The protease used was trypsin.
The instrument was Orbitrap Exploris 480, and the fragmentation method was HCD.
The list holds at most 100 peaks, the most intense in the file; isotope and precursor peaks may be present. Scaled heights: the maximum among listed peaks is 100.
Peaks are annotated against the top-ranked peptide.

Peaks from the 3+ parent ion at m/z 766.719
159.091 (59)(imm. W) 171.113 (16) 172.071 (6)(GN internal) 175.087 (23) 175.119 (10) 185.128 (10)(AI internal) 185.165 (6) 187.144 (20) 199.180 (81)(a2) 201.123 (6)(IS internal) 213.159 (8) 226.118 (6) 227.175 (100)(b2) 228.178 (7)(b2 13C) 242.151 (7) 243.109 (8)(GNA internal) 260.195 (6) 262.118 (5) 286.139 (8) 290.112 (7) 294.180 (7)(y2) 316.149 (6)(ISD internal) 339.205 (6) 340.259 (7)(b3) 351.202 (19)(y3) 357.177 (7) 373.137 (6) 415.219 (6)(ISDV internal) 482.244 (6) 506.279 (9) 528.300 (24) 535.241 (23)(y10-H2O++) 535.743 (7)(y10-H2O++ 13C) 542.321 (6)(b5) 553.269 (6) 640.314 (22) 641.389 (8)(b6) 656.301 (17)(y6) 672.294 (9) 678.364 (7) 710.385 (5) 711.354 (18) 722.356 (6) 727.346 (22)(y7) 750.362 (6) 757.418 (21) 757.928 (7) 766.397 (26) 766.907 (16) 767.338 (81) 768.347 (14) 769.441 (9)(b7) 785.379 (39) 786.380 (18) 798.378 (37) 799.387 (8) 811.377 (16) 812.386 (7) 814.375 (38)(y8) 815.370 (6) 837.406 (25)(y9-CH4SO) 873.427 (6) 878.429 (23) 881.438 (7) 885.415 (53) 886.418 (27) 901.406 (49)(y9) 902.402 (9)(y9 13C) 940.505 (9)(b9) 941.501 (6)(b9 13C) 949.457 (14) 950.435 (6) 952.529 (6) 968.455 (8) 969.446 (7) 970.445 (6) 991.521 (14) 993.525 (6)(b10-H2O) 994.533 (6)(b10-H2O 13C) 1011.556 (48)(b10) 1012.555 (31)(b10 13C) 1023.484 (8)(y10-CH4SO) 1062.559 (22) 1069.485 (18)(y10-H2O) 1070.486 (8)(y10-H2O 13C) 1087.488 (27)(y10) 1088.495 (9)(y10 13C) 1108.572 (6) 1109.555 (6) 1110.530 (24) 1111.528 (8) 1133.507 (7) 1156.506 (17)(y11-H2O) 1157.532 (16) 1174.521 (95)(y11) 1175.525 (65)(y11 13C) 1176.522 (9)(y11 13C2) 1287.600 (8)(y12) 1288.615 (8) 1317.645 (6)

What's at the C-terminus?
Lysine (K)

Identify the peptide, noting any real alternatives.
1) ILISDVQGNAISWSSAGTM(+15.99)GFK (secure)

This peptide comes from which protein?
Small ribosomal subunit protein uS11 (rpsK, A1B051), residues 32 to 53.